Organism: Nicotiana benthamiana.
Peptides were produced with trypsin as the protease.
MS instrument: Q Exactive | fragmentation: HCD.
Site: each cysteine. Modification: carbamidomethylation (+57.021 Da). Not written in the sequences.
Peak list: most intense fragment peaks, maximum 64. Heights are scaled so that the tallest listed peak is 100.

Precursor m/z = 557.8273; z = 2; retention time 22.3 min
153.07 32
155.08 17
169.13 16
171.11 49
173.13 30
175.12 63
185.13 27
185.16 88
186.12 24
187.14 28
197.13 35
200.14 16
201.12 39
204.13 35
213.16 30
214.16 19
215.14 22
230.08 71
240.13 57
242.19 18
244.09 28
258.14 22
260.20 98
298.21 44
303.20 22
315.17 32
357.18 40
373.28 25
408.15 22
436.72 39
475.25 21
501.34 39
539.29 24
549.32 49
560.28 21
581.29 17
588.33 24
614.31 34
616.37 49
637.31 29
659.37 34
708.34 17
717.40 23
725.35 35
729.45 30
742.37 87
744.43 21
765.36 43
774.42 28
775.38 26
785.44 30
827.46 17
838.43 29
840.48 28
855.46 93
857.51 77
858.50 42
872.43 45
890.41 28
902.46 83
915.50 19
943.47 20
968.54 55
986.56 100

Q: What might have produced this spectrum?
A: KEQIDQIIK (99%)

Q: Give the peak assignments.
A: {"b2-H2O": 240.13, "y2-H2O": 242.19, "b2": 258.14, "y2": 260.20, "internal QID": 357.18, "y3": 373.28, "y4": 501.34, "p-NH3++": 549.32, "b5": 614.31, "y5": 616.37, "b6-NH3": 725.35, "y6": 729.45, "b6": 742.37, "a7": 827.46, "b7-NH3": 838.43, "y7-NH3": 840.48, "b7": 855.46, "y7": 857.51, "b8": 968.54, "y8": 986.56}

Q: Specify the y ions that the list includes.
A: y2, y3, y4, y5, y6, y7 and y8.

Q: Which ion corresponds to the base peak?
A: Identity of m/z 986.56: y8 - the last 8 residues (EQIDQIIK), charge 1+.